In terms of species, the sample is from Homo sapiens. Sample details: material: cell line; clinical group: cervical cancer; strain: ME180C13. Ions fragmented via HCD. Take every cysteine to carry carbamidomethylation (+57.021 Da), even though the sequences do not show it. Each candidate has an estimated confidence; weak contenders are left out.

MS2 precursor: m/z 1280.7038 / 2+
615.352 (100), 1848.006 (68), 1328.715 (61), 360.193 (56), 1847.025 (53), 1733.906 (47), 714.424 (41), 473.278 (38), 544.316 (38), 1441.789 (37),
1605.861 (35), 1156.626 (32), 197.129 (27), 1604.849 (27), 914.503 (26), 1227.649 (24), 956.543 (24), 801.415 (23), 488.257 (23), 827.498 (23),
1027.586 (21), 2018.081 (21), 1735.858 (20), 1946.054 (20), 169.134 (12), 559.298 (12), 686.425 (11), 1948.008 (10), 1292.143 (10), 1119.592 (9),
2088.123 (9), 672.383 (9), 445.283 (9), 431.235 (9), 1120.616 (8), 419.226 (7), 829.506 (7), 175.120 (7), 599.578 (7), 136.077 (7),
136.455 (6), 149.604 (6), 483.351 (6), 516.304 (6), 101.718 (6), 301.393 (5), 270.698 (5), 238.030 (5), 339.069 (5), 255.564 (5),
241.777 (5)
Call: PVYLAAVLEYLTAEILELAGNAAR (prob. 0.90)
Mods: none; Calculated mass: 2559.3948 Da; Backbone bonds with an ion: 20 of 23; Residues whose order the peaks leave open: P1-V2, N21-A23
Explained peaks:
615.352 (100) <b6>, 1848.006 (68) <none>, 1328.715 (61) <y13>, 360.193 (56) <b3>, 1847.025 (53) <y17>, 1733.906 (47) <y16>, 714.424 (41) <b7>, 473.278 (38) <b4>, 544.316 (38) <b5>, 1441.789 (37) <y14>,
1605.861 (35) <y15 iso1>, 1156.626 (32) <y11>, 197.129 (27) <b2>, 1604.849 (27) <y15>, 914.503 (26) <y9>, 1227.649 (24) <y12>, 956.543 (24) <b9>, 801.415 (23) <y8>, 488.257 (23) <y5>, 827.498 (23) <b8>,
1027.586 (21) <y10>, 2018.081 (21) <none>, 1735.858 (20) <none>, 1946.054 (20) <y18>, 169.134 (12) <a2>, 559.298 (12) <y6>, 686.425 (11) <a7>, 1948.008 (10) <none>, 1292.143 (10) <none>, 1119.592 (9) <b10>,
2088.123 (9) <y20>, 672.383 (9) <y7>, 445.283 (9) <a4>, 431.235 (9) <y4>, 1120.616 (8) <none>, 419.226 (7) <internal YLAA>, 829.506 (7) <none>, 175.120 (7) <y1>, 599.578 (7) <none>, 136.077 (7) <immonium Y>,
136.455 (6) <none>, 149.604 (6) <none>, 483.351 (6) <none>, 516.304 (6) <none>, 101.718 (6) <none>, 301.393 (5) <none>, 270.698 (5) <none>, 238.030 (5) <none>, 339.069 (5) <none>, 255.564 (5) <none>,
241.777 (5) <none>